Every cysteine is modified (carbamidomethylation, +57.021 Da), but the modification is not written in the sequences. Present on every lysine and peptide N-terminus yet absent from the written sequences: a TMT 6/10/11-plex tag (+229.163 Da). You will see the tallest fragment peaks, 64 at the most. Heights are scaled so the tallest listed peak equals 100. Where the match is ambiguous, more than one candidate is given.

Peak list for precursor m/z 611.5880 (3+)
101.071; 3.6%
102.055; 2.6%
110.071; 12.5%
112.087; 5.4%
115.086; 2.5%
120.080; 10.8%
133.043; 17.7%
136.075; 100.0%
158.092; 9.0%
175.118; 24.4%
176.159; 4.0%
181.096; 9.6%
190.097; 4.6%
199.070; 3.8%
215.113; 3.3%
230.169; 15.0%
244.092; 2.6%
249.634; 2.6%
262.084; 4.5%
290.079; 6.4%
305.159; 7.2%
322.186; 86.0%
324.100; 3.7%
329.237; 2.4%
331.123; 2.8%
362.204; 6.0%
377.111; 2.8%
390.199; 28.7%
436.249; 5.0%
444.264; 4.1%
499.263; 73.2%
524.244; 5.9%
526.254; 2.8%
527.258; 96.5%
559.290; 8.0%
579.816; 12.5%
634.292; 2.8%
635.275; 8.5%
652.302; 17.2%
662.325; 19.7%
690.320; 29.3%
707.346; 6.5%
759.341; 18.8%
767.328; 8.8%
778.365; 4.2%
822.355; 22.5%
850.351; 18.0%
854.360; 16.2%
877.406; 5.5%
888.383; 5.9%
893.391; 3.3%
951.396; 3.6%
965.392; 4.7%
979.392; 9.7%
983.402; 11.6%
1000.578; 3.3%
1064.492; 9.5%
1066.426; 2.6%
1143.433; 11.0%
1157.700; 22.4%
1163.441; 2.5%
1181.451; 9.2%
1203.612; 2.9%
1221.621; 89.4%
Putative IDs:
* CHYCESDQSDFR [99%]
Modified residues: only the fixed ones | Molecular formula: C72[13C]4H110N21[15N]O27S2 | Share of listed intensity explained: 75% | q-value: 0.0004 | Precursor neutral mass: 1831.742 Da
What each peak is:
101.071; 3.6% <Q immonium>
102.055; 2.6% <E immonium>
110.071; 12.5% <H immonium>
112.087; 5.4% <R-NH3 immonium>
115.086; 2.5% <n/a>
120.080; 10.8% <F immonium>
133.043; 17.7% <C(cam) immonium>
136.075; 100.0% <Y immonium>
158.092; 9.0% <y1-NH3>
175.118; 24.4% <y1>
176.159; 4.0% <n/a>
181.096; 9.6% <n/a>
190.097; 4.6% <n/a>
199.070; 3.8% <n/a>
215.113; 3.3% <n/a>
230.169; 15.0% <whole tag>
244.092; 2.6% <internal-DQ>
249.634; 2.6% <n/a>
262.084; 4.5% <internal-CE-CO>
290.079; 6.4% <internal-CE>
305.159; 7.2% <y2-NH3>
322.186; 86.0% <y2>
324.100; 3.7% <internal-YC>
329.237; 2.4% <n/a>
331.123; 2.8% <internal-SDQ>
362.204; 6.0% <a1>
377.111; 2.8% <internal-CES>
390.199; 28.7% <b1>
436.249; 5.0% <n/a>
444.264; 4.1% <n/a>
499.263; 73.2% <a2>
524.244; 5.9% <y4>
526.254; 2.8% <n/a>
527.258; 96.5% <b2>
559.290; 8.0% <n/a>
579.816; 12.5% <n/a>
634.292; 2.8% <y5-H2O>
635.275; 8.5% <y5-NH3>
652.302; 17.2% <y5>
662.325; 19.7% <a3>
690.320; 29.3% <b3>
707.346; 6.5% <n/a>
759.341; 18.8% <n/a>
767.328; 8.8% <y6>
778.365; 4.2% <n/a>
822.355; 22.5% <a4>
850.351; 18.0% <b4>
854.360; 16.2% <y7>
877.406; 5.5% <n/a>
888.383; 5.9% <n/a>
893.391; 3.3% <n/a>
951.396; 3.6% <a5>
965.392; 4.7% <y8-H2O>
979.392; 9.7% <b5>
983.402; 11.6% <y8>
1000.578; 3.3% <n/a>
1064.492; 9.5% <n/a>
1066.426; 2.6% <b6>
1143.433; 11.0% <y9>
1157.700; 22.4% <n/a>
1163.441; 2.5% <b7-H2O>
1181.451; 9.2% <b7>
1203.612; 2.9% <n/a>
1221.621; 89.4% <n/a>

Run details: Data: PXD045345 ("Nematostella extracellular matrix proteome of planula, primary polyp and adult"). The material is from Nematostella vectensis. The sample: material: decellularized mesoglea (extracellular matrix). Enzyme used for proteolysis: trypsin. The instrument used was Q Exactive.